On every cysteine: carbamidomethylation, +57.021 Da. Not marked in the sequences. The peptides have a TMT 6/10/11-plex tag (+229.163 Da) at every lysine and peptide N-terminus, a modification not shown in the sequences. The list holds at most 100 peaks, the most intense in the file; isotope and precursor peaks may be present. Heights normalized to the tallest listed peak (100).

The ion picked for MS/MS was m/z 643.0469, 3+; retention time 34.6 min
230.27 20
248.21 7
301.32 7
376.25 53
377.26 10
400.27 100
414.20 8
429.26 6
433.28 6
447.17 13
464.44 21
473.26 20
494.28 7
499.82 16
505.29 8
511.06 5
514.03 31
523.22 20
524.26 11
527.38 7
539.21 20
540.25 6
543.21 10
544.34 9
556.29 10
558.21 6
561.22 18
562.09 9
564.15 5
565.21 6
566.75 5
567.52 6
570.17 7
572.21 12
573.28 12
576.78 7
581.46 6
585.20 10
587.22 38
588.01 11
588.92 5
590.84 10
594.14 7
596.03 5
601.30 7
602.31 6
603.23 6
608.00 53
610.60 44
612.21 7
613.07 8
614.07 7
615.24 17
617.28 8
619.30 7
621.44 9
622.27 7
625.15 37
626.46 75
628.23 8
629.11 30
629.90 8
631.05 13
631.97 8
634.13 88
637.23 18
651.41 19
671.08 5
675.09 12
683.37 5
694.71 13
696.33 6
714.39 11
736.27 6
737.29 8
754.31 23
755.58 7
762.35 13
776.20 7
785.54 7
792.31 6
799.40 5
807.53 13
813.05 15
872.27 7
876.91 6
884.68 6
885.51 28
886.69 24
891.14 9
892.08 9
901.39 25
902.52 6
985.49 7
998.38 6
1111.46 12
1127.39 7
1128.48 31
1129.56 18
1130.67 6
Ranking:
* KPDQVFQSYK | 99%
Chemical formula: C81[13C]12H146N17[15N]3O23 | Calculated monoisotopic mass: 1926.1183 Da | Explained intensity: 36% | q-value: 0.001 | From protein: Ubiquitin carboxyl-terminal hydrolase 47 (USP47, Q96K76) | Residues: 701-710 | Taxon: Homo sapiens | Order taken from the database: K1-D3
Ion assignments: 376.25 [y1], 539.21 [y2], 626.46 [y3], 754.31 [y4], 901.39 [y5], 1128.48 [y7], 799.40 [b3], 400.27 [b3^2], 464.44 [b4^2], 514.03 [b5^2], 587.22 [b6^2], 651.41 [b7^2], 694.71 [b8^2], 736.27 [y4-18], 737.29 [y4-17], 1111.46 [y7-17], 637.23 [parent-18^3], 377.26 [y1 13C], 540.25 [y2 13C], 902.52 [y5 13C], 1129.56 [y7 13C]

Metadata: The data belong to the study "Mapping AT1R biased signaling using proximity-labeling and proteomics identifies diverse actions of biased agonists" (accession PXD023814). Biological source: Homo sapiens. Experimental condition: material: cells (streptavidin-enriched proximity-labeled proteins); genotype: doxycycline-inducible AT1R-APEX overexpression; extract: biotin-streptavidin enrichment; method: TMT multiplexed labeling, Orbitrap. For digestion, trypsin was used. Fragmentation = CID. The fragment scans are low resolution (about ±0.5 m/z).